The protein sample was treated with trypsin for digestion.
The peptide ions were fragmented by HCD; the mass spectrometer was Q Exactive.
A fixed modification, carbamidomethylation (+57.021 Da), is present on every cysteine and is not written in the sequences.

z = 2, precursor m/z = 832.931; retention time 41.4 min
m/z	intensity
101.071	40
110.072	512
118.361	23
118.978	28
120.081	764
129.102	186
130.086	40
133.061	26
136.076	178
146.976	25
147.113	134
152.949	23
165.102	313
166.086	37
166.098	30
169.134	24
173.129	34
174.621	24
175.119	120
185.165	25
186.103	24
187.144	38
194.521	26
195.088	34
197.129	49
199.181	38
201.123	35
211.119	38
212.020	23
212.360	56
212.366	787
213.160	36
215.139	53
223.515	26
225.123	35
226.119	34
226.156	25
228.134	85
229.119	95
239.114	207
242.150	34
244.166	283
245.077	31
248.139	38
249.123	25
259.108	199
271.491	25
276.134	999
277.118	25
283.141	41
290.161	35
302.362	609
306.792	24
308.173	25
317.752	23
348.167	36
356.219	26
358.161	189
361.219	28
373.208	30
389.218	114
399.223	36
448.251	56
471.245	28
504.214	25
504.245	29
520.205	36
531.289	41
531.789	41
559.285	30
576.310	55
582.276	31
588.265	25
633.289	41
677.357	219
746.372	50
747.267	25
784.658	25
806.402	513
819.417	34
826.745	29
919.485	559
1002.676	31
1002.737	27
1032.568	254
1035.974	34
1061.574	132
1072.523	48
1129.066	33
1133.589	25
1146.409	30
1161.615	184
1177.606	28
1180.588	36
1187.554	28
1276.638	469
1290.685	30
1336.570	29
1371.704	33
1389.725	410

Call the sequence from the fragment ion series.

Precursor neutral mass is 1663.847 Da (m/z 832.931, charge state 2+).

y series, reading in from the C-terminus, initial value water plus a proton (19.018):
y1 175.119: +156.101 = R
y3 361.219: +186.100 = a gap, perhaps S + V
y4 448.251: +87.032 = S
y5 576.310: +128.059 = Q
y6 677.357: +101.047 = T
y7 806.402: +129.045 = E
y8 919.485: +113.083 = L/I
y9 1032.568: +113.083 = L/I
y10 1161.615: +129.047 = E
y11 1276.638: +115.023 = D
y12 1389.725: +113.087 = L/I
Gap from the last y ion to MH+: 275.13 = a gap, perhaps F + Q, or K + M(+15.99)

From a start of one proton (1.007), the b ions read from the N-terminal end:
b2 276.134: +275.127 = a gap, perhaps F + Q, or K + M(+15.99)
b3 389.218: +113.084 = L/I
b4 504.245: +115.027 = D
b5 633.289: +129.044 = E
b6 746.372: +113.083 = L/I

Combined: [gap 275.127]LDELLETQS[gap 186.100]R. These steps give only the mass of each gap. Read L as L or I.

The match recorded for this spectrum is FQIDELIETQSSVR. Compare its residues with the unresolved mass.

275.127: FQ, 275.127 by calculation
186.100: SV, 186.100 by calculation
Calculated mass 1663.842 Da; observed 1663.847 Da.

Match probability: 0.99
Peaks accounted for: Imm-Q 101.071, Imm-F 120.081, y1 175.119, int. ID-CO 201.123, int. ID 229.119, int. QI 242.150, int. DE 245.077, a2 248.139, b2-NH3 259.108, b2 276.134, int. ELI 356.219, int. IDE 358.161, y3 361.219, b3 389.218, y4 448.251, int. IDEL 471.245, b4 504.245, y5-NH3 559.285, y5 576.310, b5 633.289, y6 677.357, b6 746.372, y7 806.402, y8 919.485, y9 1032.568, b9-NH3 1072.523, y10 1161.615, y11 1276.638, y12-H2O 1371.704, y12 1389.725